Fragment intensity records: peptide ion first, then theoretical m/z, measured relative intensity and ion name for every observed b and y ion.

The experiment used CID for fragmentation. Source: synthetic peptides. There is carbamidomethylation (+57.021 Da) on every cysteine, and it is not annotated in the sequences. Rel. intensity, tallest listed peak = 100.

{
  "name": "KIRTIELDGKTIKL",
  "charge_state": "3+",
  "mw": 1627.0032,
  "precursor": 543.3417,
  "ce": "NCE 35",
  "MZ": [187.144, 199.647, 242.186, 260.197, 301.715, 306.713, 330.226, 371.235, 373.281, 387.740, 398.287, 427.777, 444.282, 474.329, 485.290, 499.335, 513.801, 565.345, 577.848, 602.424, 612.419, 615.869, 628.372, 659.445, 684.914, 693.919, 741.462, 748.962, 750.461, 774.472, 854.546, 887.556, 969.573],
  "ab": [1, 3, 5, 10, 3, 1, 15, 15, 5, 5, 4, 17, 33, 6, 21, 100, 7, 1, 7, 2, 4, 2, 8, 12, 10, 8, 18, 53, 29, 13, 3, 9, 6],
  "ann": ["y3²⁺", "b3²⁺", "b2", "y2", "y5²⁺", "b5²⁺", "y6²⁺", "b6²⁺", "y3", "y7²⁺", "b3", "b7²⁺", "y8²⁺", "y4", "b8²⁺", "b4", "b9²⁺", "y10²⁺", "b10²⁺", "y5", "b5", "y11²⁺", "b11²⁺", "y6", "b12²⁺", "y12²⁺", "b6", "b13²⁺", "y13²⁺", "y7", "b7", "y8", "b8"]
}

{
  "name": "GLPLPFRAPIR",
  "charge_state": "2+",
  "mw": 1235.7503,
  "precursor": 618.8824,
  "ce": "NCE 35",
  "MZ": [175.119, 268.166, 381.250, 385.256, 428.761, 456.293, 485.303, 531.827, 533.830, 590.372, 612.394, 759.462, 781.472, 852.509, 856.515, 969.599, 1062.646, 1066.652],
  "ab": [4, 12, 2, 8, 20, 14, 2, 2, 100, 35, 1, 1, 8, 5, 19, 4, 48, 4],
  "ann": ["y1", "b3", "b4", "y3", "y7²⁺", "y4", "y8²⁺", "b10²⁺", "y9²⁺", "y10²⁺", "y5", "y6", "b7", "b8", "y7", "y8", "b10", "y9"]
}

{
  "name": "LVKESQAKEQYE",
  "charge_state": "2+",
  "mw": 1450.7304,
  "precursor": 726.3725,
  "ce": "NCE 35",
  "MZ": [213.160, 341.255, 439.182, 470.297, 557.329, 620.296, 669.830, 685.388, 696.320, 756.425, 895.416, 982.448, 1013.563, 1111.490, 1239.585, 1304.684],
  "ab": [1, 3, 5, 16, 5, 100, 6, 1, 8, 11, 13, 29, 20, 31, 8, 2],
  "ann": ["b2", "b3", "y3", "b4", "b5", "y10²⁺", "y11²⁺", "b6", "y5", "b7", "y7", "y8", "b9", "y9", "y10", "b11"]
}

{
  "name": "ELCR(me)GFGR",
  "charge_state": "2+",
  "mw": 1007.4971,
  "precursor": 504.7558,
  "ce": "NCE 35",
  "MZ": [175.119, 232.140, 243.134, 303.677, 379.209, 383.693, 389.189, 403.165, 417.700, 436.230, 440.235, 573.281, 606.347, 630.303, 766.378, 777.371, 834.393],
  "ab": [6, 6, 2, 6, 6, 5, 1, 3, 2, 49, 100, 5, 1, 3, 2, 8, 18],
  "ann": ["y1", "y2", "b2", "y5²⁺", "y3", "y6²⁺", "b6²⁺", "b3", "b7²⁺", "y4", "y7²⁺", "b4", "y5", "b5", "y6", "b6", "b7"]
}

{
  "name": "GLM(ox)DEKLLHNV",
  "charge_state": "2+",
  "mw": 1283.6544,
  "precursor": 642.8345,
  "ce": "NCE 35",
  "MZ": [232.129, 298.182, 318.148, 362.229, 369.188, 402.202, 426.751, 433.175, 458.744, 482.272, 484.264, 527.273, 557.782, 562.218, 584.295, 595.356, 614.324, 690.313, 723.451, 803.397, 852.494, 916.481, 967.521, 1053.540, 1114.556, 1167.583],
  "ab": [12, 4, 4, 1, 40, 3, 6, 12, 9, 12, 10, 81, 47, 37, 100, 22, 94, 3, 16, 15, 25, 44, 19, 24, 4, 3],
  "ann": ["y2", "y5²⁺", "b3", "y6²⁺", "y3", "b7²⁺", "y7²⁺", "b4", "b8²⁺", "y4", "y8²⁺", "b9²⁺", "y9²⁺", "b5", "b10²⁺", "y5", "y10²⁺", "b6", "y6", "b7", "y7", "b8", "y8", "b9", "y9", "b10"]
}

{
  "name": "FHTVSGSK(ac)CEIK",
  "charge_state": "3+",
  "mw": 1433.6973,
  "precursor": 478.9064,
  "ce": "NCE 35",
  "MZ": [143.071, 147.113, 195.123, 243.129, 260.197, 275.139, 285.135, 286.645, 315.156, 358.672, 360.191, 386.182, 389.239, 403.707, 432.218, 443.725, 485.251, 523.740, 525.268, 549.270, 572.283, 575.792, 588.261, 629.304, 644.322, 644.803, 716.336, 719.376, 806.408, 863.429, 886.442, 1175.515],
  "ab": [2, 13, 1, 3, 26, 7, 12, 6, 2, 7, 11, 7, 7, 18, 17, 20, 4, 6, 6, 41, 9, 6, 23, 8, 11, 100, 7, 10, 1, 1, 3, 1],
  "ann": ["b2²⁺", "y1", "y3²⁺", "b4²⁺", "y2", "y4²⁺", "b2", "b5²⁺", "b6²⁺", "b7²⁺", "y5²⁺", "b3", "y3", "y6²⁺", "y7²⁺", "b8²⁺", "b4", "b9²⁺", "y9²⁺", "y4", "b5", "y10²⁺", "b10²⁺", "b6", "y11²⁺", "b11²⁺", "b7", "y5", "y6", "y7", "b8", "b10"]
}

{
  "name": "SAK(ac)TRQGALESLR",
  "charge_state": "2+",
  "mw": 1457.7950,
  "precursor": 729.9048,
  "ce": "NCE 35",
  "MZ": [288.203, 329.182, 357.698, 375.235, 386.209, 421.728, 430.230, 478.270, 504.278, 515.294, 542.791, 565.817, 586.331, 617.362, 642.849, 650.870, 686.389, 688.399, 714.389, 745.420, 771.411, 842.448, 873.479, 955.532, 1084.575, 1171.607, 1284.691],
  "ab": [4, 16, 5, 51, 2, 1, 5, 2, 14, 7, 4, 7, 22, 16, 14, 7, 7, 12, 7, 35, 6, 19, 43, 27, 100, 16, 41],
  "ann": ["y2", "b3", "b6²⁺", "y3", "b7²⁺", "b8²⁺", "b4", "b9²⁺", "y4", "y9²⁺", "b10²⁺", "y10²⁺", "b5", "y5", "b12²⁺", "y11²⁺", "y12²⁺", "y6", "b6", "y7", "b7", "b8", "y8", "b9", "b10", "b11", "b12"]
}

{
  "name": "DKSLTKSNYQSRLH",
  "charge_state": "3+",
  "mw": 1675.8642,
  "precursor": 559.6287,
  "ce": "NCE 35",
  "MZ": [244.129, 269.161, 331.161, 380.714, 402.212, 425.262, 437.735, 444.245, 459.233, 502.749, 512.294, 519.267, 545.293, 566.797, 583.296, 617.320, 626.812, 640.353, 673.388, 704.863, 717.378, 760.420, 761.405, 803.416, 874.463, 917.459, 1004.491],
  "ab": [11, 1, 3, 1, 3, 2, 6, 6, 3, 10, 18, 7, 9, 7, 2, 24, 1, 16, 28, 4, 100, 9, 21, 4, 8, 2, 4],
  "ann": ["b2", "y2", "b3", "b7²⁺", "y6²⁺", "y3", "b8²⁺", "b4", "y7²⁺", "y8²⁺", "y4", "b9²⁺", "b5", "y9²⁺", "b10²⁺", "y10²⁺", "b11²⁺", "y5", "b6", "b12²⁺", "y12²⁺", "b7", "b13²⁺", "y6", "b8", "y7", "y8"]
}